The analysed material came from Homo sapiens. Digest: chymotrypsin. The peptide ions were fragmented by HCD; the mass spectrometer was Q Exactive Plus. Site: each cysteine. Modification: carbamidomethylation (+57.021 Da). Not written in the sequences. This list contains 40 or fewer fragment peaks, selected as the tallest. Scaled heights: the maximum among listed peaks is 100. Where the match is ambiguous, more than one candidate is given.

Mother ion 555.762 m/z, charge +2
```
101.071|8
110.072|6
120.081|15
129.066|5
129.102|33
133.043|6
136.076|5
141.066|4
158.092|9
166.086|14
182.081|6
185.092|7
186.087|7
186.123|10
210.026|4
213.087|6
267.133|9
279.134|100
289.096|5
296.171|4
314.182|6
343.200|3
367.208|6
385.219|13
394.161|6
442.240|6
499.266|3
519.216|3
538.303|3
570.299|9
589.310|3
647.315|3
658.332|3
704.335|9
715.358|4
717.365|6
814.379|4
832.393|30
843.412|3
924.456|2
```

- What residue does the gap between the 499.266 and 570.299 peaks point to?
  It works out to 71.033, which fits alanine (A) (residue mass 71.037).

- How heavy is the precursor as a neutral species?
  Using (m/z − 1.00728) × 2, the mass is 1109.509 Da.

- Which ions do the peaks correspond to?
  m/z 182.08: y1
m/z 279.13: y2
m/z 394.16: y3
m/z 129.07: b2
m/z 186.09: b3
m/z 314.18: b4
m/z 385.22: b5
m/z 442.24: b6
m/z 499.27: b7
m/z 570.30: b8
m/z 717.37: b9
m/z 832.39: b10
m/z 296.17: b4-H2O
m/z 367.21: b5-H2O
m/z 814.38: b10-H2O
m/z 101.07: a2
m/z 158.09: a3
m/z 185.09: int DP-CO
m/z 186.12: int GK
m/z 213.09: int DP
m/z 120.08: imm F
m/z 136.08: imm Y

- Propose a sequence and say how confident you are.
  1. GAGKAGGAFDPY	0.99

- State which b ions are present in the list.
  b2, b3, b4, b5, b6, b7, b8, b9 and b10.

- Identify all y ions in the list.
  y1, y2 and y3.

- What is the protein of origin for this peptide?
  Synaptogyrin-1 (SYNGR1, O43759), residues 7 to 18.

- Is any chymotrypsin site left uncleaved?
  missed=1; after F9.